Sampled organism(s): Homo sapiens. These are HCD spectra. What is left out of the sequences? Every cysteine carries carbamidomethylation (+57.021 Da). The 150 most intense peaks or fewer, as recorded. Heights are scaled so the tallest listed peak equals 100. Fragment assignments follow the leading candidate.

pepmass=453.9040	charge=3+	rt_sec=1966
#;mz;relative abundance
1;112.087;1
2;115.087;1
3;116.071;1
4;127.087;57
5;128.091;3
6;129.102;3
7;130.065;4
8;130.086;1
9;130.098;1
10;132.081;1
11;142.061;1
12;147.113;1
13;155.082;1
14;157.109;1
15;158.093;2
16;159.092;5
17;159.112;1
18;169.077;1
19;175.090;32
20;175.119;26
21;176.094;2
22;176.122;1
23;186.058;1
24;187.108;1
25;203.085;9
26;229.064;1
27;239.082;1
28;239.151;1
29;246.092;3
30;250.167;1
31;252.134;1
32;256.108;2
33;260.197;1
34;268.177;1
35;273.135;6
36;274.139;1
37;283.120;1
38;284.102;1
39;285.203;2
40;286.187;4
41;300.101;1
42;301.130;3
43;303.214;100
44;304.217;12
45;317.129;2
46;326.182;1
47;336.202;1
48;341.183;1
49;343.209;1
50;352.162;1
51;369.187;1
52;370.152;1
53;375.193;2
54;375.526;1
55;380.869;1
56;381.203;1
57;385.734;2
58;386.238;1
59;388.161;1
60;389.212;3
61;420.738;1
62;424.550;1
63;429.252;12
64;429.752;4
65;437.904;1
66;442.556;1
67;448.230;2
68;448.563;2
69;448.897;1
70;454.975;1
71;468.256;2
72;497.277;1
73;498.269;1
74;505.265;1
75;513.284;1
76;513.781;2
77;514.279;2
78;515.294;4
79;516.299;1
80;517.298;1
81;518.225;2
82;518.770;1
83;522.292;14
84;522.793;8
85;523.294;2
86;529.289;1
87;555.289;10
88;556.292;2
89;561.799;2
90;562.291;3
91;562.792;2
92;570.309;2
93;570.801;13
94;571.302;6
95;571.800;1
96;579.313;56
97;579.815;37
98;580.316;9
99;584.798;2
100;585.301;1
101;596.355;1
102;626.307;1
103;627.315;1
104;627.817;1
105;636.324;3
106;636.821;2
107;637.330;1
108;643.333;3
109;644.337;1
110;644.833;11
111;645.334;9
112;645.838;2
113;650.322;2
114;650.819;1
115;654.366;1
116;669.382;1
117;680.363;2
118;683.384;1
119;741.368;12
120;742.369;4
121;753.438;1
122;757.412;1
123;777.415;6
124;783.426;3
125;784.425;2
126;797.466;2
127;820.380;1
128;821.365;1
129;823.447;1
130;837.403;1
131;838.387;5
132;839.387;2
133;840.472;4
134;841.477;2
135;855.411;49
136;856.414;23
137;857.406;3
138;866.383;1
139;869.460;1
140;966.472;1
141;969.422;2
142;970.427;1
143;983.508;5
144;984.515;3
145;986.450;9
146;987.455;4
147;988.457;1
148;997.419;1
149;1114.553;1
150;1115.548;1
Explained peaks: y1 +R at 175.119; y2 +K at 303.214; y4 +PD at 515.294; y5^2 +R at 336.202; y6^2 +V at 385.734; y7^2 +S at 429.252; y8^2 +W at 522.292; y9^2 +N at 579.313; y10^2 +M at 644.833; b2 +AM at 203.085; b3 +N at 317.129; y1-18 at 157.109; y1-17 at 158.093; y2-18 at 285.203; y2-17 at 286.187; y4-17 at 498.269; y5-17 at 654.366; y6-17 at 753.438; y7-17 at 840.472; y7-17^2 at 420.738; y8-18^2 at 513.284; y8-17^2 at 513.781; y9-18^2 at 570.309; y9-17^2 at 570.801; y10-17^2 at 636.324; b3-17 at 300.101; a2 at 175.090; p-17^3 at 448.230; int(SV-28) at 159.112; int(SV) at 187.108; int(MN) at 246.092; int(NW-28) at 273.135; int(NW) at 301.130; int(PDK) at 341.183; int(SVR) at 343.209; int(RPD) at 369.187; int(NWS-18) at 370.152; int(NWS) at 388.161; int(VRPD) at 468.256; int(WSVR) at 529.289; immonium R-17 at 112.087; immonium W at 159.092; a2 M+1 at 176.094; y1 M+1 at 176.122; int(NW-28) M+1 at 274.139; y2 M+1 at 304.217; y6^2 M+1 at 386.238; y7^2 M+1 at 429.752; p-17^3 M+1 at 448.563; p-17^3 M+2 at 448.897; y8-17^2 M+1 at 514.279; y4 M+1 at 516.299; y8^2 M+1 at 522.793; y8^2 M+2 at 523.294; y9-17^2 M+1 at 571.302; y9-17^2 M+2 at 571.800; y9^2 M+1 at 579.815; y9^2 M+2 at 580.316; y10-17^2 M+1 at 636.821; y10^2 M+1 at 645.334; y10^2 M+2 at 645.838; y7-17 M+1 at 841.477
Best hit: AMNWSVRPDKR
ID confidence: 0.99
Not ruled out: -
Modified residues: none | Precursor error: +1.8 ppm | Cleavages seen: 9 of 10 | Protein: DDB1- and CUL4-associated factor 7 (DCAF7, P61962) | Protein's organism: Homo sapiens | Measured neutral mass: 1358.690 Da